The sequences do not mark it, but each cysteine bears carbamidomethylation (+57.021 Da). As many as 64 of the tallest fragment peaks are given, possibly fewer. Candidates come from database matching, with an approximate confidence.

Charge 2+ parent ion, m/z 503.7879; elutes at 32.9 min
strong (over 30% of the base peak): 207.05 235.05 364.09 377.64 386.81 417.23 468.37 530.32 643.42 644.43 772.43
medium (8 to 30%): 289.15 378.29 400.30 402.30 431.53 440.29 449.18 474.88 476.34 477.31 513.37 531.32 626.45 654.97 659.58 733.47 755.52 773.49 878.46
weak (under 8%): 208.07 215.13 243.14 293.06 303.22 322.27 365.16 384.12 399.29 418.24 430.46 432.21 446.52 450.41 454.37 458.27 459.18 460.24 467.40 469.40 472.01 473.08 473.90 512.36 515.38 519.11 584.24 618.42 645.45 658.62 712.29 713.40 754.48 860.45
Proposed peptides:
  AYEIINRK, probability 99%
Formula: C45H75N13O13 | Theoretical neutral mass: 1005.5607 Da | Precursor mass error: +0.5 ppm | Share of listed intensity explained: 71% | Backbone bonds with an ion: 7 of 7 | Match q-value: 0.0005 | Organism: Mesomycoplasma hyopneumoniae | Stretches of unproven order: none
Peak identities: 207.05 is a2 | 235.05 is b2 | 303.22 is y2 | 322.27 is y5^2+ | 364.09 is b3 | 365.16 is b3 isotope | 386.81 is y6^2+ | 399.29 is y3-H2O | 400.30 is y3-NH3 | 417.23 is y3 | 418.24 is y3 isotope | 449.18 is a4 | 459.18 is b4-H2O | 468.37 is y7^2+ | 477.31 is b4 | 512.36 is y4-H2O | 513.37 is y4-NH3 | 530.32 is y4 | 531.32 is y4 isotope | 626.45 is y5-NH3 | 643.42 is y5 | 644.43 is y5 isotope | 754.48 is y6-H2O | 755.52 is y6-NH3 | 772.43 is y6 | 773.49 is y6 isotope | 860.45 is b7

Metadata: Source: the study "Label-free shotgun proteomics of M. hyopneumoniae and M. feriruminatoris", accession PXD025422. Species listed for the study: Mesomycoplasma hyopneumoniae 232 and Mycoplasma feriruminatoris. Digest: trypsin. Instrument and fragmentation method: LTQ Orbitrap Velos, CID. Fragment tolerance: 0.5 m/z.